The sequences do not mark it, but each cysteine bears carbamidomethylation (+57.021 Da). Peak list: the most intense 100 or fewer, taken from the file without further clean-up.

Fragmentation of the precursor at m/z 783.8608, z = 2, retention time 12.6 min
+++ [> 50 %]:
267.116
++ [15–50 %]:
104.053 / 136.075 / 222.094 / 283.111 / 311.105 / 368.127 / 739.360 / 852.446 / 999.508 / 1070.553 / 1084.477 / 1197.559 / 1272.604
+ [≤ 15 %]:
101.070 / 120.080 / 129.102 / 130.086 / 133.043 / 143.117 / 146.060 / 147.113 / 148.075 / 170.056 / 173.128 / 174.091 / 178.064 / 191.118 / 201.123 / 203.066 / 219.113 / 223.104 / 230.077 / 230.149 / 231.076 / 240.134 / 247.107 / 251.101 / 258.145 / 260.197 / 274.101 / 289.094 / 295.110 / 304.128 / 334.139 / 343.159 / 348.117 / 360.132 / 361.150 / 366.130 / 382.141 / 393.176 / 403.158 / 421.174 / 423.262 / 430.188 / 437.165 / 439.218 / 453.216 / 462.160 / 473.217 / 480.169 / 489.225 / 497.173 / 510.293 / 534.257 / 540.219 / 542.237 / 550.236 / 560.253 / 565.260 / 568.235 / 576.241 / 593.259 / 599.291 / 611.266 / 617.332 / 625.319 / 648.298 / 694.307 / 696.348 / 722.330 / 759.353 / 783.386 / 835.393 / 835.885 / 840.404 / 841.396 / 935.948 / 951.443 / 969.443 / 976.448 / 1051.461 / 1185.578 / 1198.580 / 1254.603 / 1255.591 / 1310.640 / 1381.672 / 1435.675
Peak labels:
y1 +K	147.113
y2 +L	260.197
y3 +Y	423.262
y4 +S	510.293
y5 +D	625.319
y6 +N	739.360
y7 +L	852.446
y8 +F	999.508
y9 +A	1070.553
y10 +D	1185.578
y11 +S	1272.604
y12 +Y	1435.675
b2 +MY	295.110
b3 +S	382.141
b4 +D	497.173
y1-H2O	129.102
y1-NH3	130.086
y6-NH3	722.330
y11-H2O	1254.603
y11-NH3	1255.591
a2	267.116
int(AF-CO)	191.118
int(SD)	203.066
int(AF)	219.113
int(ND)	230.077
int(YS)	251.101
int(SDA)	274.101
int(DAF)	334.139
int(LND)	343.159
int(YSD-H2O)	348.117
int(YSD)	366.130
int(SDAF)	421.174
int(YSDA)	437.165
int(NDSY)	480.169
imm(M)	104.053
imm(F)	120.080
imm(Y)	136.075
Proposed peptides:
1. MYSDAFLNDSYLK (99%)
PTMs: none
Formula: C71H103N15O23S
Theoretical neutral mass: 1565.7072 Da
Share of listed intensity explained: 57%
Backbone bonds with an ion: 12 of 12
Precursor neutral mass: 1565.707 Da

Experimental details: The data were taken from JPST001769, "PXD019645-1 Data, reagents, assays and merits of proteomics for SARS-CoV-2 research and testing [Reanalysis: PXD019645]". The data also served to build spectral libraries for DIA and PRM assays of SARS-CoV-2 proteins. The protease used was trypsin. What were the spectra measured on? Orbitrap Fusion Lumos.